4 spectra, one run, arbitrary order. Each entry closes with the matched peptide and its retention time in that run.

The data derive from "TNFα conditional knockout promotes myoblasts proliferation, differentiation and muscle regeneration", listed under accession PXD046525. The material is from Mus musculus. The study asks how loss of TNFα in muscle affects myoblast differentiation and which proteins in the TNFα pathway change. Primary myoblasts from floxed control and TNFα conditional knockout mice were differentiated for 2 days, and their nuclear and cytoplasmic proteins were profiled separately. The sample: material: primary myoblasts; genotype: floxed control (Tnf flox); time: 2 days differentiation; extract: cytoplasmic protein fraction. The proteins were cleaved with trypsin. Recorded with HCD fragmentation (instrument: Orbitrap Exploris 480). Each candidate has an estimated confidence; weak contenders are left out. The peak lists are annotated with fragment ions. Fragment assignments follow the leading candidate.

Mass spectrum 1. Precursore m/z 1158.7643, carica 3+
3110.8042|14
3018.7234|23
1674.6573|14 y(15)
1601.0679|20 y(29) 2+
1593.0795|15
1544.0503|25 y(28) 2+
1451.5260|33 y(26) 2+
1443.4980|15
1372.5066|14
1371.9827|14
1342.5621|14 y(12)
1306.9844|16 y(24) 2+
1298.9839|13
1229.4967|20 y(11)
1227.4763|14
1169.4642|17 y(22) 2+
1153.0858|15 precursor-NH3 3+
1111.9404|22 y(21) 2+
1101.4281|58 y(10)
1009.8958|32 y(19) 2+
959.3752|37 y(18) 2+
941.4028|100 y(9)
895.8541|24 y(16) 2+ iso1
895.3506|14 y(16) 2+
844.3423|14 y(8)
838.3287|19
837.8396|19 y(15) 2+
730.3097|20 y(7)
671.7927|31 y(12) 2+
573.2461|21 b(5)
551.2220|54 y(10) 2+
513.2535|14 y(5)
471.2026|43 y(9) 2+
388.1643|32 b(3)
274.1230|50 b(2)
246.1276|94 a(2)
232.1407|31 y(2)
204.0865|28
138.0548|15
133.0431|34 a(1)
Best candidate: C(+57.02)LNGQC(+57.02)EC(+57.02)DDGFTGADC(+57.02)GDLQC(+57.02)PNGC(+57.02)SGHGR
Estimated confidence: 99%
Lower-ranked matches: nothing close
Eluted at 32.0 min

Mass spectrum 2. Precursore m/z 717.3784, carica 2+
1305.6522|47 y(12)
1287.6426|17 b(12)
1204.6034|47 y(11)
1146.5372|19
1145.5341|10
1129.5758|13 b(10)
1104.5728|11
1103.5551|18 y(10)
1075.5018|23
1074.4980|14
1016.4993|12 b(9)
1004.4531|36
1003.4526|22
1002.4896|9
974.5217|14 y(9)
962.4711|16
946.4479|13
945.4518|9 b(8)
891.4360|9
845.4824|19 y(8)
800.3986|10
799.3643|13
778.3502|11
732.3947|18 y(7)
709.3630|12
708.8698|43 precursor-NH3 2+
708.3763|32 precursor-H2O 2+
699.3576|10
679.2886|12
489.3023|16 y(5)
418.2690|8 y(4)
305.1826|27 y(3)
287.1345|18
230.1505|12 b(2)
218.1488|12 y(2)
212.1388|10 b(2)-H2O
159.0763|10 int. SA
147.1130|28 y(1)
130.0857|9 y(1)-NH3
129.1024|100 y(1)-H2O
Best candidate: KTTEELNEALSAK
Estimated confidence: 99%
Lower-ranked matches: nothing close
Eluted at 21.3 min

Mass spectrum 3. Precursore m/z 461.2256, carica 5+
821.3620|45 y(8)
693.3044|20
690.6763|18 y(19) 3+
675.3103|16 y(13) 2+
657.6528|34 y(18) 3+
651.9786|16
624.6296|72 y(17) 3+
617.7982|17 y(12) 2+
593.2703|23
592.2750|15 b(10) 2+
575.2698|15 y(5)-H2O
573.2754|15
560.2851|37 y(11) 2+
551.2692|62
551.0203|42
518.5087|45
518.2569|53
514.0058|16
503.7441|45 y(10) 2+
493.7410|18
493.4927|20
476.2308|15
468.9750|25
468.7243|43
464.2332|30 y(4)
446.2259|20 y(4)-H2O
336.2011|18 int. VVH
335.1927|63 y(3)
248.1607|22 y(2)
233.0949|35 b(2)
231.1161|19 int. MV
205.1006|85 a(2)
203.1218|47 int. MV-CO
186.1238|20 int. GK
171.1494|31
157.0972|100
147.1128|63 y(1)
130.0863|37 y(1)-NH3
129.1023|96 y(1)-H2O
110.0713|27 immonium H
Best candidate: TMVVHEKQDDLGKGGNEESTK
Estimated confidence: 99%
Lower-ranked matches: nothing close
Eluted at 9.2 min

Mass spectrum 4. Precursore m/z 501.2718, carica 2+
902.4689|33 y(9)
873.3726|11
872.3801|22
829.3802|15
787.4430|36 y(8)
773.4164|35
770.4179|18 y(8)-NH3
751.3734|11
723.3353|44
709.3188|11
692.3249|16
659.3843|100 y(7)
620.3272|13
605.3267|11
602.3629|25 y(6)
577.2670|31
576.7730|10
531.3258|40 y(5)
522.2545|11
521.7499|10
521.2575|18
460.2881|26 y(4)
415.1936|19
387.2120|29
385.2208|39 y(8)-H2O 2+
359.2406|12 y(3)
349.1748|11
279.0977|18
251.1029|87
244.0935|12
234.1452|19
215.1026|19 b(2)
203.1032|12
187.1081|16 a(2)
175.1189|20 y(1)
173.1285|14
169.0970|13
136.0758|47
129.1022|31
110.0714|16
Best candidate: VDQGAATALR
Estimated confidence: 99%
Lower-ranked matches: nothing close
Eluted at 14.4 min